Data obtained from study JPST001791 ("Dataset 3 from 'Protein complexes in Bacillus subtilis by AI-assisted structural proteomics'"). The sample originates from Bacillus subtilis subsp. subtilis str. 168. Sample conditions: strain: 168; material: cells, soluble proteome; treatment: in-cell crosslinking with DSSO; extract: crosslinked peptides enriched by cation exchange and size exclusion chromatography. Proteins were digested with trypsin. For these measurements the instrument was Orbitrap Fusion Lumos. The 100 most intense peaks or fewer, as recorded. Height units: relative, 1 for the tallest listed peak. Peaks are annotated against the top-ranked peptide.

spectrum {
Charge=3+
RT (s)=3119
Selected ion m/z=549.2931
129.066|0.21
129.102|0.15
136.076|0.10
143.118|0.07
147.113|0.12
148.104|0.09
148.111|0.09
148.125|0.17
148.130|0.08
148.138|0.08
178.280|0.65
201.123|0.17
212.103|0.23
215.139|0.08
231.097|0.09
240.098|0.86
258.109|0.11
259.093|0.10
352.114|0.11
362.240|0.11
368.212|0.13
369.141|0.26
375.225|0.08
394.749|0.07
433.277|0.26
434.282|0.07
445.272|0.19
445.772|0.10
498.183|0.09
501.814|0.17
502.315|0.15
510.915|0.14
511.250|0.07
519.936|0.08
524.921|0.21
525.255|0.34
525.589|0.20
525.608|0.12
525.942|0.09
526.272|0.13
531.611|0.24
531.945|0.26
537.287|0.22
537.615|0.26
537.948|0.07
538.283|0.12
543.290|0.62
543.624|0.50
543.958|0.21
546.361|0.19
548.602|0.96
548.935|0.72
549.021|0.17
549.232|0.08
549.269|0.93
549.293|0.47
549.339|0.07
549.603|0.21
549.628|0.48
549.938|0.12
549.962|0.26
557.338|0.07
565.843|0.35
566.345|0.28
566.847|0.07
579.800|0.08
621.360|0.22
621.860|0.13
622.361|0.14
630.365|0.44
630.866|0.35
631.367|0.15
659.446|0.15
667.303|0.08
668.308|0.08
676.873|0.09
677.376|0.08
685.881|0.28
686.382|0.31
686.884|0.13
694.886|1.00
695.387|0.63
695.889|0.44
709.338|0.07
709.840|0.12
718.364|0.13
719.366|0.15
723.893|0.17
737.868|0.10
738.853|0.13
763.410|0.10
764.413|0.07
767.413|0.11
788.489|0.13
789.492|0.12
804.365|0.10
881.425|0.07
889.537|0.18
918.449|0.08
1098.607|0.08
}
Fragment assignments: 147.113 is y(1), 362.240 is y(3), 433.277 is y(4), 546.361 is y(5), 659.446 is y(6), 788.489 is y(7), 394.749 is y(7)^2, 889.537 is y(8), 445.272 is y(8)^2, 501.814 is y(9)^2, 565.843 is y(10)^2, 630.365 is y(11)^2, 694.886 is y(12)^2, 258.109 is b(2), 129.102 is y(1)-H2O, 621.360 is y(11)-H2O^2, 685.881 is y(12)-H2O^2, 240.098 is b(2)-H2O, 369.141 is b(3)-H2O, 498.183 is b(4)-H2O, 543.290 is parent-H2O^3, 549.293 is parent^3, 215.139 is int. LT, 231.097 is int. TE, 259.093 is int. EE, 434.282 is y(4) isotope, 445.772 is y(8)^2 isotope, 502.315 is y(9)^2 isotope, 543.624 is parent-H2O^3 isotope, 543.958 is parent-H2O^3 2nd isotope, 549.628 is parent^3 isotope, 549.962 is parent^3 2nd isotope, 566.345 is y(10)^2 isotope, 566.847 is y(10)^2 2nd isotope, 621.860 is y(11)-H2O^2 isotope, 622.361 is y(11)-H2O^2 2nd isotope, 630.866 is y(11)^2 isotope, 631.367 is y(11)^2 2nd isotope, 686.382 is y(12)-H2O^2 isotope, 686.884 is y(12)-H2O^2 2nd isotope, 695.387 is y(12)^2 isotope, 695.889 is y(12)^2 2nd isotope, 789.492 is y(7) isotope
Sequence: EQEEQLTELIASKK
Posterior probability: 0.99
PTMs: none | Elemental formula: C70H120N18O27 | Theoretical neutral mass: 1644.8570 Da | Precursor error: +0.3 ppm | Cleavages seen: 11 of 13 | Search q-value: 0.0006 | From protein: Septum site-determining protein MinC (minC, Q01463) | Protein positions: 66-79 | Species: Bacillus subtilis | Residues whose order the peaks leave open: E1-Q2, S12-K13